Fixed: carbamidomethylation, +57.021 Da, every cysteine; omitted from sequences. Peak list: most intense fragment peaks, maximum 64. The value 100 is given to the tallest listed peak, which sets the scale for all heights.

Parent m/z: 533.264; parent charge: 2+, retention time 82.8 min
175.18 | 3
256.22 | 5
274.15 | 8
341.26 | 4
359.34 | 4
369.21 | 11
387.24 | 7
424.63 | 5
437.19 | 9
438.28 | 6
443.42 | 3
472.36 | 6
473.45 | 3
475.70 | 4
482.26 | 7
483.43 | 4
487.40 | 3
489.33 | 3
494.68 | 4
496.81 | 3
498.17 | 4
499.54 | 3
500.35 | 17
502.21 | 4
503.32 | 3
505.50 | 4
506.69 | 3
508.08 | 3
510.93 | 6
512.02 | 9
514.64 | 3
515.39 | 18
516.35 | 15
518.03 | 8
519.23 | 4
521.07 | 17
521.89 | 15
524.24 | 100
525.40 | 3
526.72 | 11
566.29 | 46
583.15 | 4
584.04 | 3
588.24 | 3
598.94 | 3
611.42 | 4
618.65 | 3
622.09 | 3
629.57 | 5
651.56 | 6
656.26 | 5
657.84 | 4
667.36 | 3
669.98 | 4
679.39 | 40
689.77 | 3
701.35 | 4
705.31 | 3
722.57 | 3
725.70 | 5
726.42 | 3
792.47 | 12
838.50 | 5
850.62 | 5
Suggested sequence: DGTLIEFDR
ID confidence: almost certain
Elemental formula: C46H72N12O17
Monoisotopic mass: 1064.5138 Da
Explained intensity: 52%
Bond coverage: 5 of 8
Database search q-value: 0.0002
Protein match: Haloacid dehalogenase-like hydrolase (NWMN_0517, A0A0H3K6G3)
Taxon: Staphylococcus aureus
Fragment matches:
- 175.18: y1
- 437.19: y3
- 566.29: y4
- 679.39: y5
- 792.47: y6
- 274.15: b3
- 387.24: b4
- 500.35: b5
- 256.22: b3-H2O
- 369.21: b4-H2O
- 482.26: b5-H2O
- 611.42: b6-H2O
- 472.36: a5
- 524.24: parent-H2O^2+

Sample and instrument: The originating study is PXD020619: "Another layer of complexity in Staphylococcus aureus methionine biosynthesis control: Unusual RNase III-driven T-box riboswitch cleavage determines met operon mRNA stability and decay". organism=Staphylococcus aureus subsp. aureus str. Newman. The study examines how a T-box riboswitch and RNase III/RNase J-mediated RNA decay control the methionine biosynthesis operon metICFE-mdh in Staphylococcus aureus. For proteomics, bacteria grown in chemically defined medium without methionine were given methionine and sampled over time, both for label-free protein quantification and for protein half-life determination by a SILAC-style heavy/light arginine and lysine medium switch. Sample details: strain: Newman; material: cells; medium: chemically defined medium without methionine; treatment: methionine addition after methionine deprivation; dose: 10 mM methionine; time: 60 min after methionine addition; method: Orbitrap Elite, label-free. The peptides result from digestion with trypsin. Ion dissociation was performed by CID. Fragment tolerance: 0.5 m/z.